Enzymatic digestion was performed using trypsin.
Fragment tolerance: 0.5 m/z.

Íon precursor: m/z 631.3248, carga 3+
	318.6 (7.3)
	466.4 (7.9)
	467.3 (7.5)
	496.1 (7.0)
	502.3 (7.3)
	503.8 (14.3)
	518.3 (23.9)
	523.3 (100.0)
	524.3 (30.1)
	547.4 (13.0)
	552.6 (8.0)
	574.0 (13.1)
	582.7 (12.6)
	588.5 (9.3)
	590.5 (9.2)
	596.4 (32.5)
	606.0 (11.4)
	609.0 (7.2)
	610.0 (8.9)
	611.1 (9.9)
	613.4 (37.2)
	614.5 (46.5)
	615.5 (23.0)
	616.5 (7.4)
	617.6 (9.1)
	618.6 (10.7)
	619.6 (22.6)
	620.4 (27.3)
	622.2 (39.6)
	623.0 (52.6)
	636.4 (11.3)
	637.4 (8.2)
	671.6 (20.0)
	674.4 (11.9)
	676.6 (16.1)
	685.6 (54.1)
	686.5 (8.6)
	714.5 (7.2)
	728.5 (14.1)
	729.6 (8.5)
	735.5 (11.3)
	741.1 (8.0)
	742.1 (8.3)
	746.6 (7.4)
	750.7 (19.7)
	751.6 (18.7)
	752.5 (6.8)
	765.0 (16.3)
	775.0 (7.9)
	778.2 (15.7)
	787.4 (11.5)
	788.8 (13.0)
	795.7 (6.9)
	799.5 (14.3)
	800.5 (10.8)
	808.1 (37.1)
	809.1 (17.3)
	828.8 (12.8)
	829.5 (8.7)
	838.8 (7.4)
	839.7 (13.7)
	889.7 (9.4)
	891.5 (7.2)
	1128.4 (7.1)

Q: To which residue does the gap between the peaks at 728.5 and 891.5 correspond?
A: Observed 163.0, residue mass 163.1, matched to tyrosine (Y).

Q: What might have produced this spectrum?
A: FKEPLLYDSYIGQYR
Conf.: 99%

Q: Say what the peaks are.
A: {"466.4": "y3", "502.3": "b4", "503.8": "b8++", "523.3": "y4", "524.3": "y4 iso1", "547.4": "b9++", "582.7": "y14+++ or y9++", "636.4": "y5", "676.6": "b11-H2O++", "685.6": "b11++", "728.5": "b6", "729.6": "b6 iso1", "778.2": "b13++", "799.5": "y6", "891.5": "b7"}